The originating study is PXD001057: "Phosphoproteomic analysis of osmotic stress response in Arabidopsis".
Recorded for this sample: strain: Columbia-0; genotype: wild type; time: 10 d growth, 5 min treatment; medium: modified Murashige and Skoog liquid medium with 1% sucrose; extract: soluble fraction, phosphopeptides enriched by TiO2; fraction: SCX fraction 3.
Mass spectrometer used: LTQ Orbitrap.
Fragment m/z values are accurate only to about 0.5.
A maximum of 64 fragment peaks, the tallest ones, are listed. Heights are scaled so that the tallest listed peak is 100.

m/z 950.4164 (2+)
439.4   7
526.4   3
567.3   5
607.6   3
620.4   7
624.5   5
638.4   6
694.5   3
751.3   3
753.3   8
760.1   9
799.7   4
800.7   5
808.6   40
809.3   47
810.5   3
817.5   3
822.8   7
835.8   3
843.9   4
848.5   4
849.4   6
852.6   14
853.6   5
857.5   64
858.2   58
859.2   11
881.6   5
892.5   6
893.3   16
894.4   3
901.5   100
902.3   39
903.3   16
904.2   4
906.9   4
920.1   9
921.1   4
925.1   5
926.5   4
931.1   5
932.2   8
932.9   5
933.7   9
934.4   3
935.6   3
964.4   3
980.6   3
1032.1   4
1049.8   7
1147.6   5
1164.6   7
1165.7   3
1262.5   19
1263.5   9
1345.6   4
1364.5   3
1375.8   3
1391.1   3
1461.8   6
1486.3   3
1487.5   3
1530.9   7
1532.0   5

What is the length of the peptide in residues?
It contains 16 residues.

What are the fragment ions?
439.4 y3+; 526.4 y5-H3PO4+; 620.4 b6-H2O+; 638.4 b6+; 760.1 y13-H3PO4++; 808.6 y14-H3PO4++; 809.3 y13++; 849.4 b8-H2O+; 857.5 y14++; 858.2 y15-H3PO4++; 901.5 p-H3PO4++; 906.9 y15++; 920.1 y7+; 921.1 y7+ iso1; 980.6 b9+; 1049.8 b10-H3PO4+; 1164.6 y10-H3PO4+; 1165.7 y10-H3PO4+ iso1; 1262.5 y10+; 1263.5 y10+ iso1; 1461.8 b13+; 1530.9 b14-H3PO4+; 1532.0 b14-H3PO4+ iso1

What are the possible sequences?
SVPLQIDNLS(ph)ENAS(ph)PR
Match confidence: 0.99

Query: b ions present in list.
b6, b9 and b13.

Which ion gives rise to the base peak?
m/z 901.5, ion p-H3PO4++, the whole peptide after loss of phosphoric acid.

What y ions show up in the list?
y3, y7, y10, y13, y14 and y15.